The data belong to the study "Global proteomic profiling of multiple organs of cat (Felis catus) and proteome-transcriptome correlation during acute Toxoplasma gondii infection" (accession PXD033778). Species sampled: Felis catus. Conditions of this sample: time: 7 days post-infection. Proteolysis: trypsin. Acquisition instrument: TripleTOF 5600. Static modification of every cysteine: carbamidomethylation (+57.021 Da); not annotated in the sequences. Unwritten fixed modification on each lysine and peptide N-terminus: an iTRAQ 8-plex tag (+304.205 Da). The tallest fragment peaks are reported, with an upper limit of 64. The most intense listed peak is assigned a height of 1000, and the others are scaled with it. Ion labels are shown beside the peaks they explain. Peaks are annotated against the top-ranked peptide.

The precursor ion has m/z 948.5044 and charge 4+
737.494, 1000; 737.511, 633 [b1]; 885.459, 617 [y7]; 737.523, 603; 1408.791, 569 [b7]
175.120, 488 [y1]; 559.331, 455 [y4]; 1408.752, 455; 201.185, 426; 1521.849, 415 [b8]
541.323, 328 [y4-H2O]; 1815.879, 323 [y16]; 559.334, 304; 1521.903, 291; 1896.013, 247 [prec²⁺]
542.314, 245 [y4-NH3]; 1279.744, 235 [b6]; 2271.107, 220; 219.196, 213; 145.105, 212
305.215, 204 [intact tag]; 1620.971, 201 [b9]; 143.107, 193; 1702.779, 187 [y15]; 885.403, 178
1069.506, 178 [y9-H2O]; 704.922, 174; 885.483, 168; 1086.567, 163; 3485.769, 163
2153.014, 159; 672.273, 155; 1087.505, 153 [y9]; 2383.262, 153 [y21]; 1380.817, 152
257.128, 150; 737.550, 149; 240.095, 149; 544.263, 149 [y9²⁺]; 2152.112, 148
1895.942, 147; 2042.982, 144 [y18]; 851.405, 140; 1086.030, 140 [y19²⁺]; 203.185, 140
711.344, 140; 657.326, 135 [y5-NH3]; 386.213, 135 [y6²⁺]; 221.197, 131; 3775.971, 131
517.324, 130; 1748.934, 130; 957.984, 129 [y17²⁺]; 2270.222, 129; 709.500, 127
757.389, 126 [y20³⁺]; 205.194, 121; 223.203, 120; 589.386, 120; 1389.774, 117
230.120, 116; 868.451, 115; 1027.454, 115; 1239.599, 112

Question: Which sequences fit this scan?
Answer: KPSETQELVQQVLSLATQDSDNPDLRDR, probability 0.99

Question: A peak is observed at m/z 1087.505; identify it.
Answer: The ion observed at m/z 1087.505 is y9. It represents the last 9 residues (SDNPDLRDR), charge 1+.

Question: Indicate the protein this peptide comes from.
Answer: AP complex subunit beta (AP2B1, A0ABI7YT77), residues 495 to 522.